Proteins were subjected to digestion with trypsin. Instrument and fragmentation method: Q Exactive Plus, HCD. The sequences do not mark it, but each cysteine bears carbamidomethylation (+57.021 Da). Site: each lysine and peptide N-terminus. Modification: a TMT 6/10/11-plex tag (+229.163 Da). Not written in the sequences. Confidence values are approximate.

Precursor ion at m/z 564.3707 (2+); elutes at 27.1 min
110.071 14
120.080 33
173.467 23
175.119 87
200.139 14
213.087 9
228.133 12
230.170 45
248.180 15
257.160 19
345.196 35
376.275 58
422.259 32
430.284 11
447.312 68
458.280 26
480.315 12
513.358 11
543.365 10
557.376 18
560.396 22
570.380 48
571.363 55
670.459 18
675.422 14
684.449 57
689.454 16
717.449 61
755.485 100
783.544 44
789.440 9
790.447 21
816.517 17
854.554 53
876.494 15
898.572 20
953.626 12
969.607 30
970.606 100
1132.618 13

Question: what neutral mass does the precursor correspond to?
From (m/z − 1.00728) × 2 we get 1126.727 Da.

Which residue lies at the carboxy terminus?
Arginine, symbol R.

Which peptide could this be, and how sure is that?
#1 DLIIAVVR - 0.99

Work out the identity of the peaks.
755.485 -> b5; 175.119 -> y1; 684.449 -> b4; 571.363 -> b3; 854.554 -> b6; 230.170 -> intact tag; 783.544 -> y7; 345.196 -> b1; 458.280 -> b2; 257.160 -> y2-NH3; 670.459 -> y6; 557.376 -> y5; 953.626 -> b7; 430.284 -> a2; 543.365 -> a3

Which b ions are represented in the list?
b1, b2, b3, b4, b5, b6 and b7.